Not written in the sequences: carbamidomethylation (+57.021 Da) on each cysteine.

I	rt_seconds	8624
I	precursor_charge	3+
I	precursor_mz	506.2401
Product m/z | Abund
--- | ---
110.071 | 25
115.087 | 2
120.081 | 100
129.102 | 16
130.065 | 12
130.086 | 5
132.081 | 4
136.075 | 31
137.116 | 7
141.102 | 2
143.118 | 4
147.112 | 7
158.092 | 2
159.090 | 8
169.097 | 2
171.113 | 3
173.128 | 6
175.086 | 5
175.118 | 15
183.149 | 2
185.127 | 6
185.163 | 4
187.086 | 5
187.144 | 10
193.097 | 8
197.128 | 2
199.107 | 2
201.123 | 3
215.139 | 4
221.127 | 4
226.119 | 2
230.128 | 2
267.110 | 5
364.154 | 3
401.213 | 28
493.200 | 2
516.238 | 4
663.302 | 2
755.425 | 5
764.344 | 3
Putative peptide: FPEHELTFDPQ(+0.98)R
Chance of being right: 90%
Modifications: deamidation on Q11
Calculated mass: 1515.6994 Da
Share of listed intensity explained: 56%
Bond coverage: 5 of 11
Protein: Hypoxia up-regulated protein 1 (HYOU1, Q9Y4L1)
Location: 120-131
Taxon: Homo sapiens
Measured neutral mass: 1515.698 Da
Residues whose order the peaks leave open: F1-L6, P10-Q11
Interpreted peaks:
- y1 +R, 175.118
- y3 +PQ(+0.98), 401.213
- y4 +D, 516.238
- y5 +F, 663.302
- y6 +T, 764.344
- y1-NH3, 158.092
- internal-LT-CO, 187.144
- internal-LT-H2O, 197.128
- internal-LT, 215.139
- internal-EH, 267.110
- internal-PEHE, 493.200
- immonium H, 110.071
- immonium F, 120.081

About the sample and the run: This one is from Homo sapiens. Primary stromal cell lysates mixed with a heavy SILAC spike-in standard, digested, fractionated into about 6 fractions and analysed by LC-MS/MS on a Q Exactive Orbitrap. The sample: method: SILAC spike-in standard, Q Exactive LC-MS/MS. Digestion protease: trypsin. Ion dissociation was performed by HCD.